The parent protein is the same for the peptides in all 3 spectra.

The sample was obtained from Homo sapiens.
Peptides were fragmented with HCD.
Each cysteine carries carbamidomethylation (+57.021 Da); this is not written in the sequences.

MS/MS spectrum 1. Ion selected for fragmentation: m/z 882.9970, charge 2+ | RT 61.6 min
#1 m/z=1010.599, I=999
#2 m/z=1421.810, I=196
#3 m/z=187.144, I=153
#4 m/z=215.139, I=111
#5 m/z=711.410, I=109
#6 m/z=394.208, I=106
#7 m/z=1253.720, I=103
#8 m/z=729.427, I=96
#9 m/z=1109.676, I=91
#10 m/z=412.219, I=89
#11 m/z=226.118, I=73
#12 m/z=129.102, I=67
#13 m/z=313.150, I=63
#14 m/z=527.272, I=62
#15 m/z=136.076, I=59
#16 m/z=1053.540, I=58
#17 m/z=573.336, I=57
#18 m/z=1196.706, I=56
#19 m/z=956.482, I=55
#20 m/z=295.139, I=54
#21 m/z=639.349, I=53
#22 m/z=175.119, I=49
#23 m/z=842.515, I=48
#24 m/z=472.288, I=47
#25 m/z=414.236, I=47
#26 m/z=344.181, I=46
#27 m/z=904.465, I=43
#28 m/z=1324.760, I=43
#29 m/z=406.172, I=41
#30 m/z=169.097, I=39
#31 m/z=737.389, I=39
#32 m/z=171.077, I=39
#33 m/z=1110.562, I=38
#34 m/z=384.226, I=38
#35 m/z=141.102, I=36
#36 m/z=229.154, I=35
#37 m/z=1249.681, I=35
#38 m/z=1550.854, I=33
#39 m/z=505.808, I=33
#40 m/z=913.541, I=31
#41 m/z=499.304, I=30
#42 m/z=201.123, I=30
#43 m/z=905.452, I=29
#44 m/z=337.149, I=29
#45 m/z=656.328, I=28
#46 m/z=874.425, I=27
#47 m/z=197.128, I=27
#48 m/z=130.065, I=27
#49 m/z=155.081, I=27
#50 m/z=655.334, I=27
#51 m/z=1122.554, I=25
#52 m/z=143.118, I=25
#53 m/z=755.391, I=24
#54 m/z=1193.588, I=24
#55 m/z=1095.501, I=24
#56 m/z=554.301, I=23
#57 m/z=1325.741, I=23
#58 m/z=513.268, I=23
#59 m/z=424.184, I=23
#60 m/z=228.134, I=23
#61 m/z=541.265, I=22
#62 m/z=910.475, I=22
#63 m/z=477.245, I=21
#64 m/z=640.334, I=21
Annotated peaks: 141.102 internal PA-CO, 169.097 internal PA, 175.119 y1+, 187.144 a2+, 197.128 b2-H2O+, 201.123 internal VT, 215.139 b2+, 226.118 internal PAG, 313.150 internal PAGS, 344.181 b3+, 412.219 internal PAGSV, 472.288 y4+, 505.808 y10++, 573.336 y5+, 656.328 b7+, 711.410 y15++, 729.427 y7+, 737.389 b8-H2O+, 755.391 b8+, 842.515 y8+, 913.541 y9+, 1010.599 y10+, 1109.676 y11+, 1196.706 y12+, 1253.720 y13+, 1324.760 y14+, 1421.810 y15+, 1550.854 y16+
Likeliest peptide: TIEPAGSVPALGVTPTVR
Certainty: confident

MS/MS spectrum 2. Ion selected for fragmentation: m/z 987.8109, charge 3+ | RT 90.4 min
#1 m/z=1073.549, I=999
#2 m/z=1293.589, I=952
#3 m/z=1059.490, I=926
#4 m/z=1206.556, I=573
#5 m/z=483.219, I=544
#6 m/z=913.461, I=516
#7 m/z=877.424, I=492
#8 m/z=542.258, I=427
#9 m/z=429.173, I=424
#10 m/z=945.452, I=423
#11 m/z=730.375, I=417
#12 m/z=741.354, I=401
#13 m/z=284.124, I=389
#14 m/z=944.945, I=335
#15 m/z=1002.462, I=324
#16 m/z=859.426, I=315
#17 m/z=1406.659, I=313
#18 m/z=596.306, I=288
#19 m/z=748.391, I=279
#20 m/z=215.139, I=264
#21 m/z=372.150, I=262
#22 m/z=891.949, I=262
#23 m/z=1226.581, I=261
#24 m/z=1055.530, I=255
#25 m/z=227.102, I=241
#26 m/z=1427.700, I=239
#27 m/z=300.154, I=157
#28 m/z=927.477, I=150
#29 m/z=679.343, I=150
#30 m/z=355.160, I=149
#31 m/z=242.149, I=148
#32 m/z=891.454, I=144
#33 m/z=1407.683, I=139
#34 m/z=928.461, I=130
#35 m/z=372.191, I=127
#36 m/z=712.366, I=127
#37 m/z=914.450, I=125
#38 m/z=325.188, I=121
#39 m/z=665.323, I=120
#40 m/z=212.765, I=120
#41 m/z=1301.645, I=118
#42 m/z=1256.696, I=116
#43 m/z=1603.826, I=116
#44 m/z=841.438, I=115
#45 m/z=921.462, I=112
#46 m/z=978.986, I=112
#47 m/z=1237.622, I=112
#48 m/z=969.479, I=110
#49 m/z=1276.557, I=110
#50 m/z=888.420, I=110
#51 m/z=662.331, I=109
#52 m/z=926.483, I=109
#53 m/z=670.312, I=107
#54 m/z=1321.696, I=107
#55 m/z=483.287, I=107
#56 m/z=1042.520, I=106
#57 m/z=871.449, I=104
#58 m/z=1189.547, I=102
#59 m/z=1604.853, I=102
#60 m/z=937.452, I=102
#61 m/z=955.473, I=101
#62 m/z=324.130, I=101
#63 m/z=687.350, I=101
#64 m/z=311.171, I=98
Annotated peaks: 215.139 b2+, 227.102 internal EP, 242.149 internal QL, 284.124 internal PEG, 324.130 internal GHE, 355.160 internal PEGA, 372.150 y3+, 429.173 y4+, 483.219 internal PEGAQ, 542.258 y5+, 596.306 internal PEGAQL, 670.312 y6+, 730.375 b7-H2O+, 741.354 y7+, 748.391 b7+, 859.426 b8-H2O+, 877.424 b8+, 888.420 y8+, 944.945 y18++, 945.452 y18++ isotope, 1002.462 y9+, 1055.530 b10-H2O+, 1059.490 y10+, 1073.549 b10+, 1206.556 y11+, 1276.557 y12-NH3+, 1293.589 y12+, 1406.659 y13+, 1427.700 b14+
Likeliest peptide: LTGEFTVEPVPEGAQLSFGNFAQLGHES
Certainty: confident

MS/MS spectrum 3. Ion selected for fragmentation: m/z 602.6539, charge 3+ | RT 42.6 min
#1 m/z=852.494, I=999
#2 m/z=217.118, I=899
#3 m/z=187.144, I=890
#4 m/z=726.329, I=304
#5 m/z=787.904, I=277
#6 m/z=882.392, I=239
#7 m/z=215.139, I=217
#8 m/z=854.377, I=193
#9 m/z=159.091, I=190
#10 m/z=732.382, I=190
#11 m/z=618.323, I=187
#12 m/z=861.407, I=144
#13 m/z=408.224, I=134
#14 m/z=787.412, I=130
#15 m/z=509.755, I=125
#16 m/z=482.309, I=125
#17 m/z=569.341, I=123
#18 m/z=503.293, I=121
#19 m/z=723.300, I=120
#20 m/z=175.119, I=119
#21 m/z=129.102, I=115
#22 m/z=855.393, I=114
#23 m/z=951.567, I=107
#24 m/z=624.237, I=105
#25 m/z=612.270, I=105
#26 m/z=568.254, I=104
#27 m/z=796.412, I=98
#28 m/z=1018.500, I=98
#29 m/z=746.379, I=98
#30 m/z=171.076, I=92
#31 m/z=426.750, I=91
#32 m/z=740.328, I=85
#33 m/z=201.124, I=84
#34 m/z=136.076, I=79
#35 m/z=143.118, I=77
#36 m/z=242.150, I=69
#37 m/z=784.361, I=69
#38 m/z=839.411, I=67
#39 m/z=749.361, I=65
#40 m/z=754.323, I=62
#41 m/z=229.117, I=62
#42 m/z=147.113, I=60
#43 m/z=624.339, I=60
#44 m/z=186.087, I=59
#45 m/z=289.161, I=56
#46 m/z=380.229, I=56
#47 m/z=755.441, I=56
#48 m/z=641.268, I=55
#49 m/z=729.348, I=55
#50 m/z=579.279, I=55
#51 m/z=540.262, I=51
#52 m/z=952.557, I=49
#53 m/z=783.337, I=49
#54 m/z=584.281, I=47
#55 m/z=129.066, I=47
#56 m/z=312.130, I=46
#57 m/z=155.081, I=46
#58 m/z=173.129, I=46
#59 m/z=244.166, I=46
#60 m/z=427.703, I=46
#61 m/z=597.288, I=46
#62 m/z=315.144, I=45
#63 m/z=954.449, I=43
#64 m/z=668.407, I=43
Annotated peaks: 175.119 y1+, 186.087 internal QG, 187.144 a2+, 215.139 b2+, 242.150 internal IQ, 312.130 internal SSH, 426.750 y8++, 482.309 y4+, 569.341 y5+, 668.407 y6+, 732.382 y15++, 755.441 y7+, 787.412 y16-H2O++, 787.904 y16-NH3++, 796.412 y16++, 852.494 y8+, 855.393 b9+, 951.567 y9+
Likeliest peptide: TIQGSGSSHVPSVSPPIR
Certainty: confident

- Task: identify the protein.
  Basement membrane-specific heparan sulfate proteoglycan core protein (HSPG2, P98160).